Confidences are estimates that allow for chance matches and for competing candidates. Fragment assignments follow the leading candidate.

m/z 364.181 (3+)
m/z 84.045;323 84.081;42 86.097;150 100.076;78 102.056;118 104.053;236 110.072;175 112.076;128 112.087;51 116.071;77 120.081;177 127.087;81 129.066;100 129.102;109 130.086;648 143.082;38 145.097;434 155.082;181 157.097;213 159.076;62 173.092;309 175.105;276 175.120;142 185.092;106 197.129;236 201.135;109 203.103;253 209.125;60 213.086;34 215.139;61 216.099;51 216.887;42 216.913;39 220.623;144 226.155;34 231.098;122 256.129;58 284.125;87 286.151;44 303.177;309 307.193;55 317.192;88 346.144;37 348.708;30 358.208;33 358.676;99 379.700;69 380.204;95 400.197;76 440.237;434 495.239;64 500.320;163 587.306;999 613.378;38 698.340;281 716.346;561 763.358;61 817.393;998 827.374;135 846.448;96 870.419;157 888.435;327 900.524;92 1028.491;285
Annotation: 175.12 (y1 +R), 303.18 (y2 +Q), 440.24 (y3 +H), 220.62 (y3^2+), 587.31 (y4 +F), 716.35 (y5 +E), 358.68 (y5^2+), 817.39 (y6 +T), 888.44 (y7 +A), 495.24 (y8^2+ +T), 203.10 (b2 +TT), 286.15 (y2-NH3), 698.34 (y5-H2O), 400.20 (y6-H2O^2+), 870.42 (y7-H2O), 185.09 (b2-H2O), 256.13 (b3-H2O), 175.11 (a2), 145.10 (int(TA-CO)), 155.08 (int(TA-H2O)), 173.09 (int(TA)), 213.09 (int(TE-H2O)), 231.10 (int(TE)), 84.05 (imm(E-H2O)), 102.06 (imm(E)), 110.07 (imm(H)), 112.09 (imm(R-NH3)), 120.08 (imm(F))
Candidate sequences:
- TTATEFHQR (confident)
Theoretical neutral mass: 1089.5203 Da
Cleavages seen: 8 of 8
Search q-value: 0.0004
Measured neutral mass: 1089.521 Da

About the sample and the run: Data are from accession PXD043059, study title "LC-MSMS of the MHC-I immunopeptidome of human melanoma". The sample is from Homo sapiens. Undigested sample; no protease applied. The spectra were recorded on orbitrap.